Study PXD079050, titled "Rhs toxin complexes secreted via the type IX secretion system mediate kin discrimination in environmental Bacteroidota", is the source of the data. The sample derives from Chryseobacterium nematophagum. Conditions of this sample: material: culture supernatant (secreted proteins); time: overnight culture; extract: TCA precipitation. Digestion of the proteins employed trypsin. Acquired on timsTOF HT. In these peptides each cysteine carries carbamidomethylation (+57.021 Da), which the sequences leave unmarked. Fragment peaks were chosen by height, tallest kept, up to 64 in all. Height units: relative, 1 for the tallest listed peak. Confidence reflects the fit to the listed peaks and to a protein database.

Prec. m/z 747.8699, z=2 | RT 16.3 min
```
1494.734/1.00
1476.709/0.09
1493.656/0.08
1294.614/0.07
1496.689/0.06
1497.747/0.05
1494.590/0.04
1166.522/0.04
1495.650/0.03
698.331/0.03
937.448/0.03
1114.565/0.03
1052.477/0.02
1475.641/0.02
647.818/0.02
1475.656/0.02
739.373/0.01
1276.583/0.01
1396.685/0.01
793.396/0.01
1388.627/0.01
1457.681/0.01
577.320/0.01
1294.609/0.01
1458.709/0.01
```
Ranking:
1) VTKNDGSSETIESK - 0.90
PTMs: none
Molecular formula: C60H103N17O27
Bond coverage: 7 of 13
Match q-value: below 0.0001
Annotated peaks: y5 = 577.32 | y7 = 793.40 | y9 = 937.45 | y10 = 1052.48 | y11 = 1166.52 | y12 = 1294.61 | y13(2+) = 698.33 | prec = 1494.73